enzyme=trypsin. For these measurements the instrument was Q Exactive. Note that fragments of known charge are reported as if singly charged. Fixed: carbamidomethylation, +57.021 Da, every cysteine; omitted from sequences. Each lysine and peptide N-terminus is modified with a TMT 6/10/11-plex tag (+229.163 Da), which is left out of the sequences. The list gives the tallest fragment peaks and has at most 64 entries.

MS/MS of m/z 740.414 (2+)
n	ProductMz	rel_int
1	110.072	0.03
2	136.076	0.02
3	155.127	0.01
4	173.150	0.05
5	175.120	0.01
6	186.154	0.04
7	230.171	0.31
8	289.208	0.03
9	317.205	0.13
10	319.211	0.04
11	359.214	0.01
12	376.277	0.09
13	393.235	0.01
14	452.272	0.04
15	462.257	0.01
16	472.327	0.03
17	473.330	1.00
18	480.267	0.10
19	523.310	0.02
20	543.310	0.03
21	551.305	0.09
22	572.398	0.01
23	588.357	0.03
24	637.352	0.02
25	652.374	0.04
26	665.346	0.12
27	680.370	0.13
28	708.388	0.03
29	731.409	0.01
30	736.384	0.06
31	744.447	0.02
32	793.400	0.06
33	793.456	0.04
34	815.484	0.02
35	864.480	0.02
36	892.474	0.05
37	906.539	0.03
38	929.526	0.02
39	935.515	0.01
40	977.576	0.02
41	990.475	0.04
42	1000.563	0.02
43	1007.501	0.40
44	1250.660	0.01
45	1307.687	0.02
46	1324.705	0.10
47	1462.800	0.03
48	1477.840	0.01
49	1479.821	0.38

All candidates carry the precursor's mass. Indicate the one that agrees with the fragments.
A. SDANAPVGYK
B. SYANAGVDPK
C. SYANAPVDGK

Best fit: B

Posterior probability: 99%
Marked peaks: imm. Y = 136.076 | intact tag = 230.171 | a1 = 289.208 | b1 = 317.205 | y1 = 376.277 | a2 = 452.272 | b2-H2O = 462.257 | y2 = 473.330 | b2 = 480.267 | a3 = 523.310 | b3 = 551.305 | y3 = 588.357 | a4 = 637.352 | b4 = 665.346 | a5 = 708.388 | precursor-H2O++ = 731.409 | b5 = 736.384 | y5 = 744.447 | b6 = 793.400 | y6 = 815.484 | a7 = 864.480 | b7 = 892.474 | y7 = 929.526 | b8-NH3 = 990.475 | y8 = 1000.563 | b8 = 1007.501 | precursor = 1479.821